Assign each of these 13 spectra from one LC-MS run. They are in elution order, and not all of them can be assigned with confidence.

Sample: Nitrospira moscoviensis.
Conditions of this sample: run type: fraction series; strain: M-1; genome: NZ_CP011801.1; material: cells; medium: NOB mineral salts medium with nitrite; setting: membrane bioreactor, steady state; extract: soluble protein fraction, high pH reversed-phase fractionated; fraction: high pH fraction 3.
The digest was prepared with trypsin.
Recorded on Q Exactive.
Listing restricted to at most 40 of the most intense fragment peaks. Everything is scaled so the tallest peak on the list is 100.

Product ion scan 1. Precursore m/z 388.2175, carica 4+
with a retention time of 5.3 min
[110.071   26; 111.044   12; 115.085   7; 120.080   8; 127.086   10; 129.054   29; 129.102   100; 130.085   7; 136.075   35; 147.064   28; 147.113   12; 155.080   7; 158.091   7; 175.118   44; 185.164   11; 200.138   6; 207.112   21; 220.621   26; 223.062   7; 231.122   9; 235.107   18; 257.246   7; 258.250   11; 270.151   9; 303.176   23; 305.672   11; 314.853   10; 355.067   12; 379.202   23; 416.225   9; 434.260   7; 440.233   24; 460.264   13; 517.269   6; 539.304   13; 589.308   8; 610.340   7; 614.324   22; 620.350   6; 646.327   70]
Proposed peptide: AKHLTQGAKPTGPSR as its M+1 isotope - 0.60; or another sequence or form - 0.40
Fragment assignments:
[110.071   26 <Imm-H>; 111.044   12 <?>; 115.085   7 <?>; 120.080   8 <?>; 127.086   10 <?>; 129.054   29 <?>; 129.102   100 <?>; 130.085   7 <?>; 136.075   35 <?>; 147.064   28 <?>; 147.113   12 <?>; 155.080   7 <?>; 158.091   7 <y1-NH3>; 175.118   44 <y1>; 185.164   11 <?>; 200.138   6 <b2>; 207.112   21 <?>; 220.621   26 <?>; 223.062   7 <?>; 231.122   9 <?>; 235.107   18 <?>; 257.246   7 <?>; 258.250   11 <?>; 270.151   9 <?>; 303.176   23 <?>; 305.672   11 <?>; 314.853   10 <?>; 355.067   12 <?>; 379.202   23 <?>; 416.225   9 <y4>; 434.260   7 <?>; 440.233   24 <?>; 460.264   13 <?>; 517.269   6 <y5>; 539.304   13 <?>; 589.308   8 <?>; 610.340   7 <?>; 614.324   22 <y6>; 620.350   6 <?>; 646.327   70 <?>]

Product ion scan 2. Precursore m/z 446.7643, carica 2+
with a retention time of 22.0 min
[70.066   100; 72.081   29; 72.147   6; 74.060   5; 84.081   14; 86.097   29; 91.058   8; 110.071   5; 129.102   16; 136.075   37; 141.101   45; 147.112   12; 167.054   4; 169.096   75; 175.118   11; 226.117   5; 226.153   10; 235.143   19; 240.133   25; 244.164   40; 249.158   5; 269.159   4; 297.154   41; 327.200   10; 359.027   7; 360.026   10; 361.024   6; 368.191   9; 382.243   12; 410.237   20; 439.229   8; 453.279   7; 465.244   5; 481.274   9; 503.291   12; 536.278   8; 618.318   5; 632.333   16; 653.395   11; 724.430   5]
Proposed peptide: PAAPAGAIPK - 0.99
Mods: none
Matched intensity: 67%
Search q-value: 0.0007
Protein match: 2-oxoacid:ferredoxin oxidoreductase, beta subunit (forB, A0A0K2G8D4)
Fragment assignments:
[70.066   100 <Imm-P>; 72.081   29 <?>; 72.147   6 <?>; 74.060   5 <?>; 84.081   14 <Imm-K-NH3>; 86.097   29 <Imm-L/I>; 91.058   8 <?>; 110.071   5 <?>; 129.102   16 <y1-H2O>; 136.075   37 <?>; 141.101   45 <a2>; 147.112   12 <y1>; 167.054   4 <?>; 169.096   75 <b2>; 175.118   11 <?>; 226.117   5 <int. PAG>; 226.153   10 <y2-H2O>; 235.143   19 <?>; 240.133   25 <b3>; 244.164   40 <y2>; 249.158   5 <?>; 269.159   4 <?>; 297.154   41 <int. APAG>; 327.200   10 <y7++>; 359.027   7 <?>; 360.026   10 <?>; 361.024   6 <?>; 368.191   9 <?>; 382.243   12 <?>; 410.237   20 <int. PAGAI>; 439.229   8 <?>; 453.279   7 <?>; 465.244   5 <b6>; 481.274   9 <?>; 503.291   12 <?>; 536.278   8 <b7>; 618.318   5 <?>; 632.333   16 <?>; 653.395   11 <y7>; 724.430   5 <y8>]

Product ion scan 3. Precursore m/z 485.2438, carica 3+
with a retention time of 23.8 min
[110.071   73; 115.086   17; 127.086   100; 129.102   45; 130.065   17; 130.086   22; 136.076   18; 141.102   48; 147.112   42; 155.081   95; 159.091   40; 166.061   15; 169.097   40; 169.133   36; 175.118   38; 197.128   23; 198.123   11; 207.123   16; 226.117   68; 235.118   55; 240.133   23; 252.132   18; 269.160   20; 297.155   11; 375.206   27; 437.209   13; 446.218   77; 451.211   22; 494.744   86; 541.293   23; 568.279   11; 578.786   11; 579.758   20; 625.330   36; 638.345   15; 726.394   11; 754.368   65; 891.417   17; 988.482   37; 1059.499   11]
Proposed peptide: GPAAPAPHETVYSR as its M+1 isotope - 0.99
Mods: none
Matched intensity: 69%
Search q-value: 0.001
Protein match: Cytochrome ubiquinol oxidase subunit I (NITMOv2_3650, A0A0K2GHF2)
Fragment assignments:
[110.071   73 <Imm-H>; 115.086   17 <?>; 127.086   100 <a2>; 129.102   45 <?>; 130.065   17 <?>; 130.086   22 <?>; 136.076   18 <Imm-Y>; 141.102   48 <int. PA-CO>; 147.112   42 <?>; 155.081   95 <b2>; 159.091   40 <?>; 166.061   15 <?>; 169.097   40 <int. PA>; 169.133   36 <?>; 175.118   38 <y1>; 197.128   23 <?>; 198.123   11 <a3>; 207.123   16 <int. PH-CO>; 226.117   68 <b3>; 235.118   55 <int. PH>; 240.133   23 <int. PAA>; 252.132   18 <?>; 269.160   20 <a4>; 297.155   11 <b4>; 375.206   27 <?>; 437.209   13 <y7-H2O++>; 446.218   77 <y7++>; 451.211   22 <?>; 494.744   86 <y8++>; 541.293   23 <?>; 568.279   11 <?>; 578.786   11 <y10++>; 579.758   20 <?>; 625.330   36 <y5>; 638.345   15 <?>; 726.394   11 <?>; 754.368   65 <y6>; 891.417   17 <?>; 988.482   37 <y8>; 1059.499   11 <?>]

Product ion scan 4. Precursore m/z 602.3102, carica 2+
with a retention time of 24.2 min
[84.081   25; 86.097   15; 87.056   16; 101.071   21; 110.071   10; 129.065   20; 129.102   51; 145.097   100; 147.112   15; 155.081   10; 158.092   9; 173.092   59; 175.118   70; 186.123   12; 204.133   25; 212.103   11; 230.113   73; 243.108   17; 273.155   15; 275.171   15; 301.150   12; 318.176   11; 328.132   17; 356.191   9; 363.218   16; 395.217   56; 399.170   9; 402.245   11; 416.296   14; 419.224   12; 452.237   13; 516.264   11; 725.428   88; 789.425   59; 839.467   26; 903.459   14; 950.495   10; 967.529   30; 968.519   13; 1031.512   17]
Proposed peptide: TAGANPM[+15.9949]EIKR - 0.99
Mods: oxidation on M7
Matched intensity: 77%
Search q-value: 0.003
Protein match: Chaperonin GroEL (groEL, A0A0K2G9S5)
Fragment assignments:
[84.081   25 <Imm-K-NH3>; 86.097   15 <Imm-L/I>; 87.056   16 <Imm-N>; 101.071   21 <int. AG-CO>; 110.071   10 <?>; 129.065   20 <int. AG>; 129.102   51 <?>; 145.097   100 <a2>; 147.112   15 <?>; 155.081   10 <b2-H2O>; 158.092   9 <y1-NH3>; 173.092   59 <b2>; 175.118   70 <y1>; 186.123   12 <?>; 204.133   25 <?>; 212.103   11 <b3-H2O>; 230.113   73 <b3>; 243.108   17 <int. GAN>; 273.155   15 <a4>; 275.171   15 <?>; 301.150   12 <b4>; 318.176   11 <?>; 328.132   17 <?>; 356.191   9 <?>; 363.218   16 <y6-CH4SO++>; 395.217   56 <y6++>; 399.170   9 <?>; 402.245   11 <?>; 416.296   14 <y3>; 419.224   12 <?>; 452.237   13 <y7++>; 516.264   11 <y9++>; 725.428   88 <y6-CH4SO>; 789.425   59 <y6>; 839.467   26 <y7-CH4SO>; 903.459   14 <y7>; 950.495   10 <?>; 967.529   30 <y9-CH4SO>; 968.519   13 <?>; 1031.512   17 <?>]

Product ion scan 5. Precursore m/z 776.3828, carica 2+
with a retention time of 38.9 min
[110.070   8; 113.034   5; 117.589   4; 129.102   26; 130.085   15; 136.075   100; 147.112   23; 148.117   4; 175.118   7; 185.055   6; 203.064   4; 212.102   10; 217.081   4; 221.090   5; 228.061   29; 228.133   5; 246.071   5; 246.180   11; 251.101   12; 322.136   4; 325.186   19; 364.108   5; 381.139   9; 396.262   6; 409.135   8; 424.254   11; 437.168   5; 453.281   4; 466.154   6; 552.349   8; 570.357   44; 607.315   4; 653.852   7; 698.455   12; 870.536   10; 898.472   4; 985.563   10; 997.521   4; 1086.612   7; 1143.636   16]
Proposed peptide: [+43.0058]-SDYGTDTAKPNLVK - 0.85; or another sequence or form - 0.15
Mods: carbamylation on the N-terminus
Matched intensity: 84%
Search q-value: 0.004
Protein match: Uncharacterized protein (NITMOv2_1768, A0A0K2GB67)
Fragment assignments:
[110.070   8 <?>; 113.034   5 <?>; 117.589   4 <?>; 129.102   26 <y1-H2O>; 130.085   15 <y1-NH3>; 136.075   100 <Imm-Y>; 147.112   23 <y1>; 148.117   4 <y1 M+1>; 175.118   7 <?>; 185.055   6 <?>; 203.064   4 <?>; 212.102   10 <int. PN>; 217.081   4 <int. TD>; 221.090   5 <int. YG>; 228.061   29 <b2-H2O>; 228.133   5 <int. NL>; 246.071   5 <b2>; 246.180   11 <y2>; 251.101   12 <?>; 322.136   4 <int. YGT>; 325.186   19 <int. PNL>; 364.108   5 <?>; 381.139   9 <a3>; 396.262   6 <?>; 409.135   8 <b3>; 424.254   11 <int. PNLV>; 437.168   5 <int. DYGT>; 453.281   4 <int. KPNL>; 466.154   6 <b4>; 552.349   8 <?>; 570.357   44 <y5>; 607.315   4 <?>; 653.852   7 <y12++>; 698.455   12 <y6>; 870.536   10 <y8>; 898.472   4 <?>; 985.563   10 <y9>; 997.521   4 <?>; 1086.612   7 <y10>; 1143.636   16 <y11>]

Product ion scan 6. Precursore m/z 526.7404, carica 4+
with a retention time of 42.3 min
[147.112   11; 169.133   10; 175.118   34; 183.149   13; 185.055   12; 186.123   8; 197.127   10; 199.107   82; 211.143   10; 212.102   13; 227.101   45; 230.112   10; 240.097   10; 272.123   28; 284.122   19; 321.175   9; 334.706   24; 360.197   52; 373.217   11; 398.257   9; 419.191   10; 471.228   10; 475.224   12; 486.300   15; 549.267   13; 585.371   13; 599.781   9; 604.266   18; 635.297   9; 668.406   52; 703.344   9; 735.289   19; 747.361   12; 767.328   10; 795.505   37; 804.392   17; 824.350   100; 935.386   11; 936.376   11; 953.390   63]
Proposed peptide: DDGKGFDVAAADHGPTPMSSK as its M+1 isotope - 0.90
Mods: none
Matched intensity: 13%
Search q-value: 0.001
Protein match: Putative Histidine kinase family (NITMOv2_2701, A0A0K2GER9)
Fragment assignments:
[147.112   11 <y1>; 169.133   10 <?>; 175.118   34 <?>; 183.149   13 <?>; 185.055   12 <?>; 186.123   8 <?>; 197.127   10 <?>; 199.107   82 <?>; 211.143   10 <?>; 212.102   13 <?>; 227.101   45 <?>; 230.112   10 <?>; 240.097   10 <?>; 272.123   28 <?>; 284.122   19 <?>; 321.175   9 <y3>; 334.706   24 <?>; 360.197   52 <?>; 373.217   11 <?>; 398.257   9 <?>; 419.191   10 <?>; 471.228   10 <y9++>; 475.224   12 <?>; 486.300   15 <?>; 549.267   13 <y5>; 585.371   13 <?>; 599.781   9 <y12++>; 604.266   18 <?>; 635.297   9 <y13++>; 668.406   52 <?>; 703.344   9 <?>; 735.289   19 <b7>; 747.361   12 <y7>; 767.328   10 <?>; 795.505   37 <?>; 804.392   17 <y8>; 824.350   100 <?>; 935.386   11 <?>; 936.376   11 <?>; 953.390   63 <?>]

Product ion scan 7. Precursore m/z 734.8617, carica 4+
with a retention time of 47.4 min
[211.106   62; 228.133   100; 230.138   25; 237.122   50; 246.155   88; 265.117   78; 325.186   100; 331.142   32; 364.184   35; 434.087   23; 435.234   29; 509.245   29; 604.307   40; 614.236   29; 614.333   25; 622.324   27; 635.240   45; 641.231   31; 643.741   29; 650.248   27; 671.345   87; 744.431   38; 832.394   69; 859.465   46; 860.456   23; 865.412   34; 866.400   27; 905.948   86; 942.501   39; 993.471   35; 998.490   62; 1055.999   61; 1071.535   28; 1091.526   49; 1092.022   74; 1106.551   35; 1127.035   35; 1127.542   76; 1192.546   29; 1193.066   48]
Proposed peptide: VQPVQMAADGGAPEKDNRPDDIVAGQTR as its M+1 isotope - 0.90
Mods: none
Matched intensity: 55%
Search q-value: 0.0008
Protein match: Putative Type IV pili biogenesis protein PilQ (NITMOv2_1246, A0A0K2G9X9)
Fragment assignments:
[211.106   62 <b2-NH3>; 228.133   100 <b2>; 230.138   25 <?>; 237.122   50 <?>; 246.155   88 <?>; 265.117   78 <?>; 325.186   100 <b3>; 331.142   32 <int. QMA>; 364.184   35 <?>; 434.087   23 <?>; 435.234   29 <?>; 509.245   29 <?>; 604.307   40 <y16+++>; 614.236   29 <?>; 614.333   25 <y11++>; 622.324   27 <?>; 635.240   45 <?>; 641.231   31 <?>; 643.741   29 <?>; 650.248   27 <?>; 671.345   87 <y12++>; 744.431   38 <y7>; 832.394   69 <?>; 859.465   46 <y8>; 860.456   23 <?>; 865.412   34 <?>; 866.400   27 <?>; 905.948   86 <y16++>; 942.501   39 <?>; 993.471   35 <?>; 998.490   62 <y19++>; 1055.999   61 <y20++>; 1071.535   28 <y10>; 1091.526   49 <y21++>; 1092.022   74 <y21++ M+1>; 1106.551   35 <?>; 1127.035   35 <y22++>; 1127.542   76 <y22++ M+1>; 1192.546   29 <y23++>; 1193.066   48 <?>]

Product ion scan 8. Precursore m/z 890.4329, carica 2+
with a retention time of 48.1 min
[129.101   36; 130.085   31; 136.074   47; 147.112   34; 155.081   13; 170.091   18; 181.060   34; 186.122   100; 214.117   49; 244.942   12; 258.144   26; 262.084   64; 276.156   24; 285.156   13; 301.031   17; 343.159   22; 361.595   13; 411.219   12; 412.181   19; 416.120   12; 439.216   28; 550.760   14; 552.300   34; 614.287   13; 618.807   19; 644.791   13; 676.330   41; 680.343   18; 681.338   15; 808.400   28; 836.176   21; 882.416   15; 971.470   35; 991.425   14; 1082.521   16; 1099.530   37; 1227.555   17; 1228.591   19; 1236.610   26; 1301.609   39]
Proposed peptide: NVESLHQYQQLYEK as its M+1 isotope - 0.99
Mods: none
Matched intensity: 62%
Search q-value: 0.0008
Protein match: DNA2/NAM7 helicase helicase domain-containing protein (NITMOv2_0128, A0A0K2G6J9)
Fragment assignments:
[129.101   36 <y1-H2O>; 130.085   31 <y1-NH3>; 136.074   47 <Imm-Y>; 147.112   34 <y1>; 155.081   13 <?>; 170.091   18 <?>; 181.060   34 <?>; 186.122   100 <a2>; 214.117   49 <b2>; 244.942   12 <?>; 258.144   26 <y2-H2O>; 262.084   64 <?>; 276.156   24 <y2>; 285.156   13 <?>; 301.031   17 <?>; 343.159   22 <b3>; 361.595   13 <?>; 411.219   12 <?>; 412.181   19 <b4-H2O>; 416.120   12 <?>; 439.216   28 <y3>; 550.760   14 <?>; 552.300   34 <y4>; 614.287   13 <b10++>; 618.807   19 <y9++>; 644.791   13 <?>; 676.330   41 <?>; 680.343   18 <b6>; 681.338   15 <?>; 808.400   28 <b7>; 836.176   21 <?>; 882.416   15 <?>; 971.470   35 <b8>; 991.425   14 <?>; 1082.521   16 <y8-NH3>; 1099.530   37 <b9>; 1227.555   17 <b10>; 1228.591   19 <?>; 1236.610   26 <y9>; 1301.609   39 <?>]

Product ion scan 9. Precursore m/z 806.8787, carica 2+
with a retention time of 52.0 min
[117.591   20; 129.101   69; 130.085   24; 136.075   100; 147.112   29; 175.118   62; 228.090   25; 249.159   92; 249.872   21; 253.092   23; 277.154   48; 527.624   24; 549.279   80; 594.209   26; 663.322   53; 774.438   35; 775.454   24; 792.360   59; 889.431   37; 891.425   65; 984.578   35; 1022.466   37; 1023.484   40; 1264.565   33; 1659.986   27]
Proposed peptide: LYANQMVENPYNR as its M+1 isotope - 0.99
Mods: none
Matched intensity: 58%
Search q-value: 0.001
Protein match: Uncharacterized protein (NITMOv2_2515, A0A0K2GDB2)
Fragment assignments:
[117.591   20 <?>; 129.101   69 <?>; 130.085   24 <?>; 136.075   100 <Imm-Y>; 147.112   29 <?>; 175.118   62 <y1>; 228.090   25 <?>; 249.159   92 <a2>; 249.872   21 <?>; 253.092   23 <?>; 277.154   48 <b2>; 527.624   24 <?>; 549.279   80 <y4>; 594.209   26 <?>; 663.322   53 <y5>; 774.438   35 <?>; 775.454   24 <?>; 792.360   59 <y6>; 889.431   37 <?>; 891.425   65 <y7>; 984.578   35 <?>; 1022.466   37 <y8>; 1023.484   40 <?>; 1264.565   33 <y10>; 1659.986   27 <?>]

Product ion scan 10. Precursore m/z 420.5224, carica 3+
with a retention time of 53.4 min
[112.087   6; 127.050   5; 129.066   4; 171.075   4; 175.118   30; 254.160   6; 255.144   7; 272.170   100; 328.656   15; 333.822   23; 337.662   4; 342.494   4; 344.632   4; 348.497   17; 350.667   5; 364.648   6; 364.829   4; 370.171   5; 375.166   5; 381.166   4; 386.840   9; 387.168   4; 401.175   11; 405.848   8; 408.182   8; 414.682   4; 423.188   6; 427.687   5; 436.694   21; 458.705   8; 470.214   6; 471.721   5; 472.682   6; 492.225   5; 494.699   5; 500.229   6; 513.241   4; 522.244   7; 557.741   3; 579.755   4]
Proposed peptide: TDTLQYLDPR with a calcium ion in place of two protons (+37.947 Da); the site is not settled - 0.90
Fragment assignments:
[112.087   6 <Imm-R-NH3>; 127.050   5 <?>; 129.066   4 <?>; 171.075   4 <?>; 175.118   30 <y1>; 254.160   6 <y2-H2O>; 255.144   7 <y2-NH3>; 272.170   100 <y2>; 328.656   15 <?>; 333.822   23 <?>; 337.662   4 <?>; 342.494   4 <?>; 344.632   4 <?>; 348.497   17 <y8+++>; 350.667   5 <?>; 364.648   6 <?>; 364.829   4 <?>; 370.171   5 <?>; 375.166   5 <?>; 381.166   4 <?>; 386.840   9 <y9+++>; 387.168   4 <?>; 401.175   11 <?>; 405.848   8 <?>; 408.182   8 <?>; 414.682   4 <?>; 423.188   6 <?>; 427.687   5 <?>; 436.694   21 <?>; 458.705   8 <?>; 470.214   6 <?>; 471.721   5 <y7++>; 472.682   6 <?>; 492.225   5 <?>; 494.699   5 <?>; 500.229   6 <?>; 513.241   4 <y8-H2O++>; 522.244   7 <y8++>; 557.741   3 <?>; 579.755   4 <y9++>]

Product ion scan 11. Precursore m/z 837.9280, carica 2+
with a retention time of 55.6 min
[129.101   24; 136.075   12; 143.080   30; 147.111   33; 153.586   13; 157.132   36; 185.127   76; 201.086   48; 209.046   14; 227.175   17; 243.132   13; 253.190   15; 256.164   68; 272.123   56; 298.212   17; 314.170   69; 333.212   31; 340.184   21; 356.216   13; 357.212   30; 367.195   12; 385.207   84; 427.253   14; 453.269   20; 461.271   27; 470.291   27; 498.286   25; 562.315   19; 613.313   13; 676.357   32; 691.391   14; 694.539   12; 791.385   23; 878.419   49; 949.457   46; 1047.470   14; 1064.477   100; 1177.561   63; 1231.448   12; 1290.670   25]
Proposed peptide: LAAELLDASN[+0.9840]NTGASVK - 0.90; or LAAELLDASNN[+0.9840]TGASVK - 0.05
The doubt is over which residue is modified.
Mods: deamidation on N10
Matched intensity: 85%
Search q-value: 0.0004
Protein match: Small ribosomal subunit protein uS7 (rpsG, A0A0K2G9L3)
Fragment assignments for the leading candidate:
[129.101   24 <y1-H2O>; 136.075   12 <?>; 143.080   30 <int. AA>; 147.111   33 <y1>; 153.586   13 <?>; 157.132   36 <a2>; 185.127   76 <b2>; 201.086   48 <int. AE>; 209.046   14 <?>; 227.175   17 <int. LL>; 243.132   13 <int. EL>; 253.190   15 <?>; 256.164   68 <b3>; 272.123   56 <int. AAE>; 298.212   17 <?>; 314.170   69 <int. AEL>; 333.212   31 <y3>; 340.184   21 <?>; 356.216   13 <int. ELL>; 357.212   30 <a4>; 367.195   12 <b4-H2O>; 385.207   84 <b4>; 427.253   14 <int. AELL>; 453.269   20 <?>; 461.271   27 <y5>; 470.291   27 <a5>; 498.286   25 <b5>; 562.315   19 <y6>; 613.313   13 <?>; 676.357   32 <y7>; 691.391   14 <?>; 694.539   12 <?>; 791.385   23 <y8>; 878.419   49 <y9>; 949.457   46 <y10>; 1047.470   14 <y11-NH3>; 1064.477   100 <y11>; 1177.561   63 <y12>; 1231.448   12 <?>; 1290.670   25 <?>]

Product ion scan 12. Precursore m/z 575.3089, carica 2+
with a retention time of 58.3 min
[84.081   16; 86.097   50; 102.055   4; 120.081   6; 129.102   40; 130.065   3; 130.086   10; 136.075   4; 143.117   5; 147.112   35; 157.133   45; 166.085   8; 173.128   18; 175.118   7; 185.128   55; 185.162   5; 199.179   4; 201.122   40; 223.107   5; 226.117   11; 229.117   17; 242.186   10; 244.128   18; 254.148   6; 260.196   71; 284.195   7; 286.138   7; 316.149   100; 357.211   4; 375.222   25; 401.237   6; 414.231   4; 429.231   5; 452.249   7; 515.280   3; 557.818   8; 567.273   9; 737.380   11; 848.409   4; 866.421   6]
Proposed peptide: ALVEGIDKTGF - 0.99
Mods: none
Matched intensity: 35%
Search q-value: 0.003
Fragment assignments:
[84.081   16 <Imm-K-NH3>; 86.097   50 <Imm-L/I>; 102.055   4 <Imm-E>; 120.081   6 <Imm-F>; 129.102   40 <?>; 130.065   3 <?>; 130.086   10 <?>; 136.075   4 <?>; 143.117   5 <?>; 147.112   35 <?>; 157.133   45 <a2>; 166.085   8 <y1>; 173.128   18 <?>; 175.118   7 <?>; 185.128   55 <b2>; 185.162   5 <?>; 199.179   4 <?>; 201.122   40 <?>; 223.107   5 <y2>; 226.117   11 <?>; 229.117   17 <?>; 242.186   10 <?>; 244.128   18 <?>; 254.148   6 <?>; 260.196   71 <?>; 284.195   7 <b3>; 286.138   7 <int. VEG>; 316.149   100 <?>; 357.211   4 <int. IDK>; 375.222   25 <?>; 401.237   6 <?>; 414.231   4 <int. GIDK>; 429.231   5 <?>; 452.249   7 <y4>; 515.280   3 <?>; 557.818   8 <?>; 567.273   9 <y5>; 737.380   11 <y7>; 848.409   4 <y8-H2O>; 866.421   6 <y8>]

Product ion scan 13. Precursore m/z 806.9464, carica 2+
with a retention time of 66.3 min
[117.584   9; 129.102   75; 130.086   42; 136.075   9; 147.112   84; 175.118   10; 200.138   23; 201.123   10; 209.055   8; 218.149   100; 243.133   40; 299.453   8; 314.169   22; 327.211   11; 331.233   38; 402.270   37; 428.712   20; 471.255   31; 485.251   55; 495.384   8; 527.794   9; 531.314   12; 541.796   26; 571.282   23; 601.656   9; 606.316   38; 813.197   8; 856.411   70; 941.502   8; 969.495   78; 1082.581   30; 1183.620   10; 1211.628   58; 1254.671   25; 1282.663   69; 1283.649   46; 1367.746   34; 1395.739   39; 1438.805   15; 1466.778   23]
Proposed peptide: VAREDK[+27.9949]EILEALAK - 0.90
Mods: formylation on K6
Matched intensity: 86%
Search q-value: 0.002
Protein match: Peroxiredoxin (bcp2, A0A0K2GIB3)
Fragment assignments:
[117.584   9 <?>; 129.102   75 <y1-H2O>; 130.086   42 <y1-NH3>; 136.075   9 <?>; 147.112   84 <y1>; 175.118   10 <?>; 200.138   23 <y2-H2O>; 201.123   10 <y2-NH3>; 209.055   8 <?>; 218.149   100 <y2>; 243.133   40 <int. EI>; 299.453   8 <?>; 314.169   22 <int. LEA>; 327.211   11 <b3>; 331.233   38 <y3>; 402.270   37 <y4>; 428.712   20 <b7++>; 471.255   31 <?>; 485.251   55 <b8++>; 495.384   8 <?>; 527.794   9 <?>; 531.314   12 <y5>; 541.796   26 <b9++>; 571.282   23 <b5>; 601.656   9 <?>; 606.316   38 <b10++>; 813.197   8 <?>; 856.411   70 <b7>; 941.502   8 <a8>; 969.495   78 <b8>; 1082.581   30 <b9>; 1183.620   10 <a10>; 1211.628   58 <b10>; 1254.671   25 <a11>; 1282.663   69 <b11>; 1283.649   46 <?>; 1367.746   34 <a12>; 1395.739   39 <b12>; 1438.805   15 <?>; 1466.778   23 <b13>]